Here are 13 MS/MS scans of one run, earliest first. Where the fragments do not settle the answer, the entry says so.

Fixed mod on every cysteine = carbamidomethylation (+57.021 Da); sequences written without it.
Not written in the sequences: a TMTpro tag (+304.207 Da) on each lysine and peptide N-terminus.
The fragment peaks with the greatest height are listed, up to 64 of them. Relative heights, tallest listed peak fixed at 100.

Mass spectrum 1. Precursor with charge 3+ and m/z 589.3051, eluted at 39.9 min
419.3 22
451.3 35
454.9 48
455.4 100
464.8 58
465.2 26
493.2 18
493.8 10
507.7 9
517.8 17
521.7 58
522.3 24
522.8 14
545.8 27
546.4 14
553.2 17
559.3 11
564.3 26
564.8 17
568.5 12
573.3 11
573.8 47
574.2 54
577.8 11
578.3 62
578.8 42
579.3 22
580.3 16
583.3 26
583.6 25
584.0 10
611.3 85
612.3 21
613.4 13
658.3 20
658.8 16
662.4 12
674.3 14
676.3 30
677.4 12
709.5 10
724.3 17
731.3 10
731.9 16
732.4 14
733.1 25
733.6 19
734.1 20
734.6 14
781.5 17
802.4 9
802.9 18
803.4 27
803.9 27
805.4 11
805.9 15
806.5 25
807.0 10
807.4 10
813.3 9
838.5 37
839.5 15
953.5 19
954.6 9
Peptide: NPCHN[Deamidated]GGLCK
Conf.: firm, 99%
PTMs: deamidation on N5
Formula: C61[13C]14H122N18[15N]4O22S2
Error: +2.2 ppm
Backbone bonds with an ion: 8 of 9
Interpreted peaks: 419.3 b1, 451.3 y1, 464.8 b5(2+), 493.2 b6(2+), 521.7 b7(2+), 545.8 y7(2+), 578.3 b8(2+), 611.3 y2, 612.3 y2 13C, 658.3 b9(2+) or b3-H2O, 674.3 y9(2+), 676.3 b3, 677.4 b3 13C, 781.5 y4, 813.3 b4, 838.5 y5, 839.5 y5 13C, 953.5 y6, 954.6 y6 13C

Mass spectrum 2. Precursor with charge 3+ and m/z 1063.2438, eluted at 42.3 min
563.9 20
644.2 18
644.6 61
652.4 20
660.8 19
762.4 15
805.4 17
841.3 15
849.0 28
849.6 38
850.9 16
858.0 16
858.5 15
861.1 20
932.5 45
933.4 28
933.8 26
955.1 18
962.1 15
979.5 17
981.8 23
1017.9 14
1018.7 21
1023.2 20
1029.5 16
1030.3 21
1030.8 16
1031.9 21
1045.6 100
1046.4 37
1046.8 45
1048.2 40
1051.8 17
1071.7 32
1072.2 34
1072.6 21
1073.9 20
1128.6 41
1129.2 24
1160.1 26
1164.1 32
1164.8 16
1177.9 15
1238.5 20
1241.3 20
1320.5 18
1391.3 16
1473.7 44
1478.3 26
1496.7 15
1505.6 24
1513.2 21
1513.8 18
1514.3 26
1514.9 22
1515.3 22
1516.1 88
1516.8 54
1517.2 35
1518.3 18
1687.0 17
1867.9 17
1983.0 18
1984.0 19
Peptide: SQNQVAIPSQDQEHGHKENK with an M+1 precursor
Conf.: fair, 70%
Other contenders: something unlisted, speculative, 30%
Interpreted peaks: 563.9 y4(2+), 762.4 b4, 858.0 y9(2+), 932.5 b6, 933.4 b6 13C, 933.8 b14(2+), 979.5 y11(2+), 1023.2 y12(2+), 1030.8 b16(2+), 1045.6 b7, 1046.4 b7 13C, 1071.7 y13(2+), 1164.1 y15(2+)

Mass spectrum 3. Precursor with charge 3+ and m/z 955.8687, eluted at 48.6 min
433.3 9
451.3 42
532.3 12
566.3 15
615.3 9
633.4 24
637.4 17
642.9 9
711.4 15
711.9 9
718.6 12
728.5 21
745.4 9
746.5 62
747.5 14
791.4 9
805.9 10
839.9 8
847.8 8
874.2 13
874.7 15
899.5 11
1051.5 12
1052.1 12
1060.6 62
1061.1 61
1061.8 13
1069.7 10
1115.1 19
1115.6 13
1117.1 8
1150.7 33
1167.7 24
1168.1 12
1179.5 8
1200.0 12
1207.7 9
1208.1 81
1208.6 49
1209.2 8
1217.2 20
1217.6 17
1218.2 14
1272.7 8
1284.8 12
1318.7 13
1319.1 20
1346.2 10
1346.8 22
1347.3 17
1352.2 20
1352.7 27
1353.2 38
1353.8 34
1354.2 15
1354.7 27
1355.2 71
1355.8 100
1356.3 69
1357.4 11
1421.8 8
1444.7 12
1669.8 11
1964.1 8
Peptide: QVTIPSQEQEHSQKAN[Deamidated]K
Conf.: firm, 99%
PTMs: deamidation on N16
Formula: C105[13C]21H208N28[15N]6O40
Error: +1.0 ppm
Backbone bonds with an ion: 11 of 16
Interpreted peaks: 433.3 b1 or y1-H2O, 451.3 y1, 532.3 b2, 566.3 y2, 615.3 b3-H2O, 633.4 b3, 637.4 y3, 642.9 y6(2+), 711.4 y7(2+), 728.5 b4-H2O, 745.4 y14(3+), 746.5 b4, 747.5 b4 13C, 791.4 b11(2+), 805.9 b16(3+) or y16-H2O(3+), 839.9 y9(2+), 1051.5 y13-H2O(2+) or y4-H2O, 1060.6 y13(2+), 1069.7 y4, 1115.1 b14(2+), 1117.1 y14(2+), 1150.7 b15(2+), 1167.7 y15(2+), 1208.1 b16(2+), 1217.2 y16(2+), 1284.8 y6, 1421.8 y7, 1444.7 b10

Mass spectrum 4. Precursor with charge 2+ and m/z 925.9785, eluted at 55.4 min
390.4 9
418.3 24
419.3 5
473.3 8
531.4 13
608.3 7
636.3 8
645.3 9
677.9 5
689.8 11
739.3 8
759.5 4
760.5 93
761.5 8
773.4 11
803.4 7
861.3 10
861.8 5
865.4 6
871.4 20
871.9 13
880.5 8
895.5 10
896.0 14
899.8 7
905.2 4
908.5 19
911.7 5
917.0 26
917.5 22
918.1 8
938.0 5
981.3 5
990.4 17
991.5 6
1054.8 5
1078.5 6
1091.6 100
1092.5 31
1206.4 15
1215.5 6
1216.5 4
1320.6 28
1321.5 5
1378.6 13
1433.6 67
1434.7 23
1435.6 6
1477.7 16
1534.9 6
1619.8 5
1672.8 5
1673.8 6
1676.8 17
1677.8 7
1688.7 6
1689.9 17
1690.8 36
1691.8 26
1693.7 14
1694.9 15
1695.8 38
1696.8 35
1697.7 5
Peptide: ILNDTGCHYVGAAR
Conf.: firm, 99%
PTMs: only the fixed ones
Formula: C73[13C]7H128N22[15N]2O24S
Error: -0.3 ppm
Backbone bonds with an ion: 11 of 13
Interpreted peaks: 390.4 a1, 418.3 b1, 419.3 b1 13C, 473.3 y5, 531.4 b2, 608.3 b8(2+), 636.3 y6, 645.3 b3, 689.8 b9(2+), 739.3 b10(2+), 760.5 b4, 761.5 b4 13C, 773.4 y7, 803.4 b12(2+), 917.0 prec-H2O(2+), 990.4 y9, 991.5 y9 13C, 1078.5 b7, 1091.6 y10, 1092.5 y10 13C, 1206.4 y11, 1215.5 b8, 1216.5 b8 13C, 1320.6 y12, 1321.5 y12 13C, 1378.6 b9, 1433.6 y13, 1434.7 y13 13C, 1477.7 b10, 1676.8 b13, 1677.8 b13 13C

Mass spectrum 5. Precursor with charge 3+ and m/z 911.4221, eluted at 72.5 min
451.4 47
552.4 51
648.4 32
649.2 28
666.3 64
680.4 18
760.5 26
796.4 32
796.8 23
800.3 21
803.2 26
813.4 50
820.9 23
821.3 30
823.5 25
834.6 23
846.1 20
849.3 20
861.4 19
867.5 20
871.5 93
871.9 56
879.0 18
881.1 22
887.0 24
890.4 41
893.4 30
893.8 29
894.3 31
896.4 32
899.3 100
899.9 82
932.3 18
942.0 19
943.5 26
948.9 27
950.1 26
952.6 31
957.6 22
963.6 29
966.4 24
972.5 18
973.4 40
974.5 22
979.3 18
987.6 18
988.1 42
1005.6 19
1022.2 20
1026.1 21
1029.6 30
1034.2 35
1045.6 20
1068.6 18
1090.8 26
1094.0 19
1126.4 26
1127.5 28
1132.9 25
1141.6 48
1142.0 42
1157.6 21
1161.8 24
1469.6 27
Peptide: SLGECCDVEDSTTCFNTK with an M+1 precursor
Conf.: good, 90%
PTMs: only the fixed ones
Formula: C99[13C]14H181N25[15N]4O42S3
Backbone bonds with an ion: 7 of 17
Interpreted peaks: 451.4 y1, 552.4 y2, 666.3 y3, 803.2 y11(2+), 813.4 y4, 973.4 y5, 974.5 y5 13C, 1090.8 b16(2+), 1126.4 b7, 1157.6 y7-H2O, 1469.6 b10

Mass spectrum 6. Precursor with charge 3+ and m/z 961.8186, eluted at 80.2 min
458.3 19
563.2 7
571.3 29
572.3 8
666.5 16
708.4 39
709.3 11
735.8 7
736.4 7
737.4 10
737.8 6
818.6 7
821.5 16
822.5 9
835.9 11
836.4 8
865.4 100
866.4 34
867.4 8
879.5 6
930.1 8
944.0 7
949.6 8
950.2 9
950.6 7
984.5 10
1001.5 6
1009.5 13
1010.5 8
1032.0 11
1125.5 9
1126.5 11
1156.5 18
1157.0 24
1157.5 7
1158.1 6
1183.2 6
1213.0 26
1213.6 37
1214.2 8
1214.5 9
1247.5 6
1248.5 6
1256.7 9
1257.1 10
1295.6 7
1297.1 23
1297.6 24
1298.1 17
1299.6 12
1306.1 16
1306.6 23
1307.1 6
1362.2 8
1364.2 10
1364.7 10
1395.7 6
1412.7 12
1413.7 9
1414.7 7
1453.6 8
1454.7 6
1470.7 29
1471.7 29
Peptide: TMEAQPYSTVGNSNNYLHLSVPR with an M+1 precursor
Conf.: tentative, 40%
Other contenders: TMEAQPYSTVGN[Deamidated]SNNYLHLSVPR, speculative, 30%; TMEAQPYSTVGNSNN[Deamidated]YLHLSVPR, speculative, 5%; something unlisted, speculative, 25%
Interpreted peaks for the leading candidate: 458.3 y4, 563.2 b7(2+), 571.3 y5, 572.3 y5 13C, 666.5 b3, 708.4 y6, 709.3 y6 13C, 737.4 b4, 821.5 y7, 822.5 y7 13C, 835.9 b13(2+) or y15(2+), 865.4 b5, 866.4 b5 13C, 879.5 y16(2+), 950.2 b15(2+), 984.5 y8, 1009.5 y18(2+), 1125.5 b7, 1157.0 b18(2+), 1213.0 b19(2+), 1247.5 b20-H2O(2+), 1256.7 b20(2+), 1295.6 b9-H2O, 1297.1 b21-H2O(2+), 1299.6 y11, 1306.1 b21(2+), 1412.7 b10, 1453.6 y13-NH3, 1454.7 y13-NH3 13C, 1470.7 y13, 1471.7 y13 13C

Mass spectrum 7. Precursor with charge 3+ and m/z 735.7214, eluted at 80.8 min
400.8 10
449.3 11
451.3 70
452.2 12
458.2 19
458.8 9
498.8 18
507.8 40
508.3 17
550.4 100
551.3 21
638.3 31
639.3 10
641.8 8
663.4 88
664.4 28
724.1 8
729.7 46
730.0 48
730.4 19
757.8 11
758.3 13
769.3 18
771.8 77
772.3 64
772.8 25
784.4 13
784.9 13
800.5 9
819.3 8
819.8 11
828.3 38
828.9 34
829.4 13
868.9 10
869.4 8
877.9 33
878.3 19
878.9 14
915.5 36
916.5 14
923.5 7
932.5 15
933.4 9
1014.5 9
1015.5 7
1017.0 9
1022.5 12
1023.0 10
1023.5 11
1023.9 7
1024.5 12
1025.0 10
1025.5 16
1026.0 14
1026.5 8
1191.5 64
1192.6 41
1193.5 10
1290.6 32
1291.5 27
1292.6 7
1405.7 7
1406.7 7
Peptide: AFDMYSGDVN[Deamidated]HLVK
Conf.: firm, 98%
PTMs: deamidation on N10
Formula: C87[13C]14H155N19[15N]4O29S
Error: -0.4 ppm
Backbone bonds with an ion: 9 of 13
Interpreted peaks: 400.8 y4(2+), 451.3 y1, 452.2 y1 13C, 458.2 y5(2+), 507.8 y6(2+), 550.4 y2, 551.3 y2 13C, 638.3 b3, 639.3 b3 13C, 663.4 y3, 664.4 y3 13C, 730.0 prec-H2O(3+), 769.3 b4, 771.8 b11(2+), 784.9 y11(2+), 800.5 y4, 819.3 b12-H2O(2+), 828.3 b12(2+), 868.9 b13-H2O(2+), 877.9 b13(2+), 915.5 y5, 916.5 y5 13C, 932.5 b5, 933.4 b5 13C, 1014.5 y6, 1191.5 b8, 1192.6 b8 13C, 1290.6 b9, 1291.5 b9 13C, 1405.7 b10, 1406.7 b10 13C

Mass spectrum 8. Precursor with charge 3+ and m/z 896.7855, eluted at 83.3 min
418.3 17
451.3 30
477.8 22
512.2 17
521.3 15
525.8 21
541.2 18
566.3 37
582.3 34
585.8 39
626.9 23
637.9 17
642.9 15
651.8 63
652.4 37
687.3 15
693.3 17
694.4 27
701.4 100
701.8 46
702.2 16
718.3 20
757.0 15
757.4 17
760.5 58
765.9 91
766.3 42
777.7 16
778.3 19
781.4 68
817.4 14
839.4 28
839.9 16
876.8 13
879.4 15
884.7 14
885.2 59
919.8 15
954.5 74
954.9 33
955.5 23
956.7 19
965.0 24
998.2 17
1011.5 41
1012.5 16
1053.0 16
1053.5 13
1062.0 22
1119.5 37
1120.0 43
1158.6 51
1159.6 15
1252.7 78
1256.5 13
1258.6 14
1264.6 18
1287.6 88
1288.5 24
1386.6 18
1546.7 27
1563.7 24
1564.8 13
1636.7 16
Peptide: ILNN[Deamidated]GHSFNVEFDDSQDK
Conf.: good, 90%
Other contenders: ILN[Deamidated]NGHSFNVEFDDSQDK, speculative, 10%
Too few site-determining ions to place the modification firmly.
PTMs: deamidation on N4
Formula: C105[13C]14H180N26[15N]4O40
Error: +0.8 ppm
Backbone bonds with an ion: 13 of 17
Interpreted peaks for the leading candidate: 418.3 b1, 451.3 y1, 477.8 b6(2+), 521.3 b7(2+), 566.3 y2, 642.9 b9-H2O(2+), 651.8 b9(2+), 694.4 y3, 701.4 b10(2+), 757.0 b11-H2O(2+), 760.5 b4, 765.9 b11(2+), 781.4 y4, 817.4 b5, 839.4 b12(2+), 879.4 y5-NH3, 954.9 b14(2+), 965.0 y14(2+), 998.2 b15(2+), 1011.5 y6, 1012.5 y6 13C, 1053.0 b16-H2O(2+), 1062.0 b16(2+), 1120.0 b17(2+), 1158.6 y7, 1159.6 y7 13C, 1287.6 y8, 1288.5 y8 13C, 1386.6 y9

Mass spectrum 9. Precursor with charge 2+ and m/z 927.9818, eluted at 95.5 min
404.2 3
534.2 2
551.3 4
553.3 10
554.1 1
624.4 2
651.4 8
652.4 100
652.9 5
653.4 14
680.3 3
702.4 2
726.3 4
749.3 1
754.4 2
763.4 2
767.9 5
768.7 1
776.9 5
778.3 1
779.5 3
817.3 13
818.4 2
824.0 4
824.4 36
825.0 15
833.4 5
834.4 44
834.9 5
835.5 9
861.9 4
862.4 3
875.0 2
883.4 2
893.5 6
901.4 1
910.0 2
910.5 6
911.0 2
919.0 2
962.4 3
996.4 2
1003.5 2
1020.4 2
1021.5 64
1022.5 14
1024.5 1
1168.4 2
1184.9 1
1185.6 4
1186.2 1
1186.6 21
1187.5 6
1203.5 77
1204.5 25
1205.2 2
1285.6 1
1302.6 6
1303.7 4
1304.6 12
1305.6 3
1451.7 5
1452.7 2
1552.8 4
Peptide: TFVPGSQPGEFTLGN
Conf.: firm, 99%
PTMs: only the fixed ones
Formula: C78[13C]7H128N18[15N]2O26
Error: +0.3 ppm
Backbone bonds with an ion: 8 of 14
Interpreted peaks: 404.2 y4, 551.3 y5, 553.3 b2, 554.1 b2 13C, 624.4 a3, 652.4 b3, 680.3 y6, 817.3 y8-NH3, 818.4 y8-NH3 13C, 834.4 y8, 893.5 b6, 919.0 prec-H2O(2+), 962.4 y9, 1021.5 b7, 1022.5 b7 13C, 1185.6 y12-H2O, 1186.6 y12-NH3, 1187.5 y12-NH3 13C, 1203.5 y12, 1204.5 y12 13C, 1302.6 y13, 1303.7 y13 13C, 1304.6 b10, 1305.6 b10 13C, 1451.7 b11, 1452.7 b11 13C, 1552.8 b12

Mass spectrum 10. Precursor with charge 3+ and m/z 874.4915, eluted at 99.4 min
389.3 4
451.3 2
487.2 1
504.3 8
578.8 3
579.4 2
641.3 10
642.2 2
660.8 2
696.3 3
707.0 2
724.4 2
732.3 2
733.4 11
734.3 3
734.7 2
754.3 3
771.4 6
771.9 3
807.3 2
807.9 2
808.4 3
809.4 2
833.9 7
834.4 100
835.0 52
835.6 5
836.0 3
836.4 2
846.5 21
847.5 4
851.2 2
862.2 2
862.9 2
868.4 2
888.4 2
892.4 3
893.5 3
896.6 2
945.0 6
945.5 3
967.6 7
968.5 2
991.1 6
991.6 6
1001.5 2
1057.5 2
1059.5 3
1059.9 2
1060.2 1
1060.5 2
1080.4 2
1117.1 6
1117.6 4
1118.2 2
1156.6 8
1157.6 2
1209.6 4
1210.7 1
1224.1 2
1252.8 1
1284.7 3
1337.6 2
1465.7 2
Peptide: LVTDLPNVQQEIVNIHN[Deamidated]TLR
Conf.: firm, 98%
PTMs: deamidation on N17
Formula: C109[13C]7H194N30[15N]2O36
Error: +0.7 ppm
Backbone bonds with an ion: 11 of 19
Interpreted peaks: 389.3 y3, 504.3 y4, 641.3 y5, 642.2 y5 13C, 707.0 b10(2+), 733.4 b4, 734.3 b4 13C, 754.3 y6, 771.4 b11(2+), 846.5 b5, 847.5 b5 13C, 945.0 y16(2+), 967.6 y8, 968.5 y8 13C, 991.1 b15(2+), 1059.5 b16(2+), 1117.1 b17(2+), 1156.6 b8, 1157.6 b8 13C, 1209.6 y10, 1210.7 y10 13C, 1284.7 b9, 1337.6 y11, 1465.7 y12

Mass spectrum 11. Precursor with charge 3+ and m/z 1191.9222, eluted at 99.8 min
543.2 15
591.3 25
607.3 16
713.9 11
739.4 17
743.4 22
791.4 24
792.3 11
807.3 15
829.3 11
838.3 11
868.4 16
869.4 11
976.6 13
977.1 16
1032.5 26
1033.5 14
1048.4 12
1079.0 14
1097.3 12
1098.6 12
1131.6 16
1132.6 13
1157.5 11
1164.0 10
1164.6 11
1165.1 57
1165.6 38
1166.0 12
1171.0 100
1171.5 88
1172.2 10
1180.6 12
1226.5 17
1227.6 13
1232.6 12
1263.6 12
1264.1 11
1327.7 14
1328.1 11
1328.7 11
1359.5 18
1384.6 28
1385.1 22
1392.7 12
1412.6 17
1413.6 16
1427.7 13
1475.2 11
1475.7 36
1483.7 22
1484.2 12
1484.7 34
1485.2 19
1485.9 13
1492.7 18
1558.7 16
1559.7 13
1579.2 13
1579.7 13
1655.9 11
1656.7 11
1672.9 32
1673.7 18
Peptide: LTGYETQEGEFLM[Oxidation]VNNGHTVQISLPSTMR with an M+1 precursor
Conf.: good, 90%
PTMs: oxidation on M13
Formula: C148[13C]7H247N39[15N]2O51S2
Backbone bonds with an ion: 11 of 28
Interpreted peaks: 591.3 y5, 713.9 y13(2+), 739.4 b4, 791.4 y7, 792.3 y7 13C, 868.4 b5, 869.4 b5 13C, 1032.5 y9, 1033.5 y9 13C, 1131.6 y10, 1132.6 y10 13C, 1165.1 y21-H2O(2+), 1171.0 b18(2+), 1226.5 b8, 1227.6 b8 13C, 1232.6 y11, 1384.6 a10, 1412.6 b10, 1413.6 b10 13C, 1672.9 b12, 1673.7 b12 13C

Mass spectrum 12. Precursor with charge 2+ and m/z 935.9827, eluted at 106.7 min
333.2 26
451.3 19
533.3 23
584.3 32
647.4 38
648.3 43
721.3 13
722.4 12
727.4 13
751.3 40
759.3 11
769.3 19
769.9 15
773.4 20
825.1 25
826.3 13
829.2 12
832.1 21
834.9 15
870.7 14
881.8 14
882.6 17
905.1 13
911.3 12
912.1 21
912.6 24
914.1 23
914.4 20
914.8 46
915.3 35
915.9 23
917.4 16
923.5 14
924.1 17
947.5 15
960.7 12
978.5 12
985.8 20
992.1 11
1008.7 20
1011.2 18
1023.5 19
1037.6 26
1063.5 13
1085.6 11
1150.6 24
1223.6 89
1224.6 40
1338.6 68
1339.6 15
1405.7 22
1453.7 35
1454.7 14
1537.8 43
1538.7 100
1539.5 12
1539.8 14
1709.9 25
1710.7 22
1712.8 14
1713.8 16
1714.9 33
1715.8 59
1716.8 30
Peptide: LN[Deamidated]DFELLCLDGTR
Conf.: firm, 99%
PTMs: deamidation on N2
Formula: C75[13C]7H132N18[15N]2O27S
Error: +2.2 ppm
Backbone bonds with an ion: 7 of 12
Interpreted peaks: 333.2 y3, 533.3 b2, 648.3 b3, 721.3 y6, 727.4 y12(2+), 947.5 y8, 1037.6 b6, 1150.6 b7, 1223.6 y10, 1224.6 y10 13C, 1338.6 y11, 1339.6 y11 13C, 1405.7 b9-H2O, 1453.7 y12, 1454.7 y12 13C, 1538.7 b10

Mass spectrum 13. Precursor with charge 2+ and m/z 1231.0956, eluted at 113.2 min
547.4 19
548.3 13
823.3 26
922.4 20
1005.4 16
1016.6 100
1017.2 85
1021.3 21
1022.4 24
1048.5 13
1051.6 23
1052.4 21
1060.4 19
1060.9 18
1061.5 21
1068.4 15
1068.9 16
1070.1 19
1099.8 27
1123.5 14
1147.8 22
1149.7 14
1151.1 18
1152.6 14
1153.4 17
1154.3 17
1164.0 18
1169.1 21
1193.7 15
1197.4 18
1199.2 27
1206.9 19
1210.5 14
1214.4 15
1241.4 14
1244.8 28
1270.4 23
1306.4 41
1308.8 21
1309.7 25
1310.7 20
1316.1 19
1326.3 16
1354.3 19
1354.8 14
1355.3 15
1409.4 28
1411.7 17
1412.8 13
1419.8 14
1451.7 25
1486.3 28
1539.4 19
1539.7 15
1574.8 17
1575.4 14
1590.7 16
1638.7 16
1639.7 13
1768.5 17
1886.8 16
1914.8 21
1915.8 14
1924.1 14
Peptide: unknown

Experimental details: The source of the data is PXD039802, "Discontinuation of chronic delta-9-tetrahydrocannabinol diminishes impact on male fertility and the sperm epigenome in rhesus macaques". The sample originates from Macaca mulatta. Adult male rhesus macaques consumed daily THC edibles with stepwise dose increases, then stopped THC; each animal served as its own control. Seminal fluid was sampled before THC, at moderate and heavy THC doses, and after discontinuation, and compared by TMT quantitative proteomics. Conditions of this sample: run type: fraction series; material: seminal fluid; mixed conditions: pre-THC, moderate THC, heavy THC and post-discontinuation samples plus pooled reference. Protein cleavage by trypsin. MS/MS acquired on Orbitrap Fusion. Fragment m/z values are accurate only to about 0.5.